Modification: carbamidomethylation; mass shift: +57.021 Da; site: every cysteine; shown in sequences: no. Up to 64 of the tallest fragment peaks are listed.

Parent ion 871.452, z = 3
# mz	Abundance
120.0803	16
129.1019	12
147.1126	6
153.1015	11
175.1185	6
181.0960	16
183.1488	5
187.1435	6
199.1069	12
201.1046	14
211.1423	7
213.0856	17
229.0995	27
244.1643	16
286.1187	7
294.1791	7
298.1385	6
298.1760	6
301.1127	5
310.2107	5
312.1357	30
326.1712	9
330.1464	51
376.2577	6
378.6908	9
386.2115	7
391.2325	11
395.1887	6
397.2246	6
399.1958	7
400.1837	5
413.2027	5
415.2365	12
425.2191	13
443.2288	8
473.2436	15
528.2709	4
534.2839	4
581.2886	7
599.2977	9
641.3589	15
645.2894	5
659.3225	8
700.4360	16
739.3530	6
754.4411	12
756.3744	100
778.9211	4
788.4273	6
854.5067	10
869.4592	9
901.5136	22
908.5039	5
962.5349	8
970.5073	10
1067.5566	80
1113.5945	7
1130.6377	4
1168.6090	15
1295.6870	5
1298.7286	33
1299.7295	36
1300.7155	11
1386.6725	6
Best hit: IKDNAVLFPDISMTPTIPWSPNR (almost certain)
Modifications: none
Molecular formula: C119H186N30O34S
Theoretical neutral mass: 2611.3468 Da
Share of listed intensity explained: 61%
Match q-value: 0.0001
Protein: Probable helicase with zinc finger domain (Helz, Q6DFV5)
Residues: 610-632
Organism: Mus musculus
Measured neutral mass: 2611.334 Da
Order taken from the database: I1-V6, P9-D10, S12-M13, P21-N22
Identified fragments: 756.3744 y6, 1067.5566 y9, 330.1464 internal-MTP, 312.1357 internal-MTP-H2O, 901.5136 b8, 213.0856 internal-PD, 120.0803 imm. F, 181.0960 internal-TP-H2O, 473.2436 y4, 641.3589 b6, 1168.6090 y10, 199.1069 internal-TP, 754.4411 b7, 970.5073 y8, 378.6908 y6 2+, 869.4592 y7, 326.1712 internal-PDI, 659.3225 y5, 1113.5945 b10, 386.2115 y3, 211.1423 internal-IP, 739.3530 y6-NH3, 175.1185 y1, 397.2246 internal-IPW, 1386.6725 y12, 183.1488 internal-IP-CO, 301.1127 internal-DNA, 645.2894 internal-PDISMT, 1295.6870 b12-H2O, 413.2027 internal-PDIS, 400.1837 internal-DNAV, 534.2839 y9 2+

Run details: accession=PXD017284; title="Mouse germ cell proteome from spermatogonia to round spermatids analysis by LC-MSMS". Sample from Mus musculus. Sample conditions: material: male germ cells; fraction: fraction 5. Proteolytic enzyme: trypsin. Instrument: Q Exactive HF (fragmentation by HCD).